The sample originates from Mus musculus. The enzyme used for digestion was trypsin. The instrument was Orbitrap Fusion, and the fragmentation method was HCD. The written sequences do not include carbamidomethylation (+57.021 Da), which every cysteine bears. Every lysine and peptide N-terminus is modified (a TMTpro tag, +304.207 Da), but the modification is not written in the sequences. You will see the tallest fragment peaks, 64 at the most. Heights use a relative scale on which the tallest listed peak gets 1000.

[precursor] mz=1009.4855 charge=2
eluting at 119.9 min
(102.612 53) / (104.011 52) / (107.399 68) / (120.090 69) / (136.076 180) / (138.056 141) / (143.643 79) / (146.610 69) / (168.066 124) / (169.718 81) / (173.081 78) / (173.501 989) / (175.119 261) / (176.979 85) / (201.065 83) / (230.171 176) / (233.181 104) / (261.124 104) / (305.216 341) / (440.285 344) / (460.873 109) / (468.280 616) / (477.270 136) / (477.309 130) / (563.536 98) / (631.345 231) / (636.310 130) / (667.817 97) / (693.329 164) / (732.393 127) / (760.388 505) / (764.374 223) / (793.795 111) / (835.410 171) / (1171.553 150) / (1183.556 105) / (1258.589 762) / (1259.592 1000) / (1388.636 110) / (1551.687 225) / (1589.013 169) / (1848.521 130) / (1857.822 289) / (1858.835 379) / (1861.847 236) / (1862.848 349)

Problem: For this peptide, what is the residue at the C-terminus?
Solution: R, arginine.

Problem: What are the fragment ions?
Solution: 175.12 (y1); 636.31 (y6); 693.33 (y7); 764.37 (y8); 835.41 (y9); 1258.59 (y12); 468.28 (b1); 631.35 (b2); 760.39 (b3); 1183.56 (b6); 440.29 (a1); 732.39 (a3); 136.08 (imm. Y); 305.22 (cleaved tag); 1259.59 (y12 M+1)

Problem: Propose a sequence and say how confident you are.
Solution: YYEPYYAAGPSYGGR
Certainty: almost certain
Close rivals: -

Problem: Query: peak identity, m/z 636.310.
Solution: m/z 636.310 is assigned as y6, that is, the last 6 residues (PSYGGR), charge 1+.

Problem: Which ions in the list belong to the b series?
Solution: b1, b2, b3 and b6.

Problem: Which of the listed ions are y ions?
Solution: y1, y6, y7, y8, y9 and y12.